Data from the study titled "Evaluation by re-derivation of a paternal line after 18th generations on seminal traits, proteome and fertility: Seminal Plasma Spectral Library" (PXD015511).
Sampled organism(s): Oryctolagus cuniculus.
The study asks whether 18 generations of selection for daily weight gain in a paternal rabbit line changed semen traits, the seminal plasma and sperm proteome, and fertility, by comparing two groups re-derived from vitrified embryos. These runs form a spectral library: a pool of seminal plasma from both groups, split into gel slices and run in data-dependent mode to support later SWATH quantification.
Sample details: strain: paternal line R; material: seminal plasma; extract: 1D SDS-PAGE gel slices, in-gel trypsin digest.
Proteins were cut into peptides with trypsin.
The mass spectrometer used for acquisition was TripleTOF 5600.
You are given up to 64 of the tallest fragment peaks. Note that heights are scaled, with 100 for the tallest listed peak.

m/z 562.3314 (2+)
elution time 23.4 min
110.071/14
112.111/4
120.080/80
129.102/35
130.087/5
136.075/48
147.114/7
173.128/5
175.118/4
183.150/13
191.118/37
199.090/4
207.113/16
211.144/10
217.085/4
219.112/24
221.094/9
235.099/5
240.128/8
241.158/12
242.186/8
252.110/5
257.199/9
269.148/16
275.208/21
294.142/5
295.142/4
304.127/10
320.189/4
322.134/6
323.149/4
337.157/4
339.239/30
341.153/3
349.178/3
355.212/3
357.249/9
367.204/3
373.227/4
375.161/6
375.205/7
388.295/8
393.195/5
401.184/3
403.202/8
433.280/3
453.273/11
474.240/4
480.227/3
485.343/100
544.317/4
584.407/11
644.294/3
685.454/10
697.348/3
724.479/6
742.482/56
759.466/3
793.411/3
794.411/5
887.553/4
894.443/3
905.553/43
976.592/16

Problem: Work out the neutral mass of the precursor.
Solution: First m/z − 1.00728, then × 2: 1122.648 Da.

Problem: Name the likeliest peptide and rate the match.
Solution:
1) FAYGTVPLKK (99%)

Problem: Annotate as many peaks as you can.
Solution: y1 +K 147.114, y2 +K 275.208, y3 +L 388.295, y4 +P 485.343, y5 +V 584.407, y6 +T 685.454, y7 +G 742.482, y8 +Y 905.553, y8++ 453.273, y9 +A 976.592, b2 +FA 219.112, y1-H2O 129.102, y1-NH3 130.087, y2-H2O 257.199, y7-H2O 724.479, a2 191.118, PL-CO internal 183.150, PL internal 211.144, YG internal 221.094, LK internal 242.186, PLK internal 339.239, immonium F 120.080, immonium Y 136.075

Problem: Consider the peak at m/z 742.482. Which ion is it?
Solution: The ion y7 gives the peak at m/z 742.482; it corresponds to the last 7 residues (GTVPLKK), charge 1+.

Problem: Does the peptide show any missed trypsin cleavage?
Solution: 1: after K9.

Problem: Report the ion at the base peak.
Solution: The ion y4 accounts for m/z 485.343: the last 4 residues (PLKK), charge 1+.

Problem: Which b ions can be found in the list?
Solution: b2.